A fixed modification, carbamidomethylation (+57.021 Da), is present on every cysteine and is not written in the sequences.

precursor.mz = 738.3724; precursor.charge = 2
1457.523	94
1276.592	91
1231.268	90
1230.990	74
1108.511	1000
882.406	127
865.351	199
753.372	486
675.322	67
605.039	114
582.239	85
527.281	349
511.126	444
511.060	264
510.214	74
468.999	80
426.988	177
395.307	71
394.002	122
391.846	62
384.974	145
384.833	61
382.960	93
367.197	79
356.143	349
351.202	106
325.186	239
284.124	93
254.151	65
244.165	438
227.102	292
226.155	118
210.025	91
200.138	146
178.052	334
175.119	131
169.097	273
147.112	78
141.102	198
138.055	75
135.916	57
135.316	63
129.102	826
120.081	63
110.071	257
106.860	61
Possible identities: {"AKPAPEEPEPGEPK": "99%"}
Formula: C65H102N16O23
Error: -0.1 ppm
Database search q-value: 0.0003
Taxon: Mus musculus
Neutral mass: 1474.730 Da
Order not shown by the fragments: A1-K2, P3-A4, P5-E6, P8-E9, P10-E12
Peak labels:
* 1108.511 = y10
* 129.102 = y1-H2O
* 753.372 = y7
* 244.165 = y2
* 527.281 = y5
* 356.143 = int PEE
* 200.138 = b2
* 882.406 = y8
* 226.155 = y2-H2O
* 351.202 = b4-NH3
* 284.124 = int EPG
* 1276.592 = y12
* 582.239 = int PEEPE
* 147.112 = y1
* 510.214 = int PEPGE

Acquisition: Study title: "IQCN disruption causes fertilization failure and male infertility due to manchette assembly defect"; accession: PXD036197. The biological material was derived from Mus musculus. The sample: strain: C57BL/6J; material: testis; time: 8 weeks of age; extract: calmodulin immunoprecipitation eluate. Digested with trypsin. Instrument of acquisition: Q Exactive HF. Where isotope peaks gave a fragment's charge, it was converted to its singly charged m/z.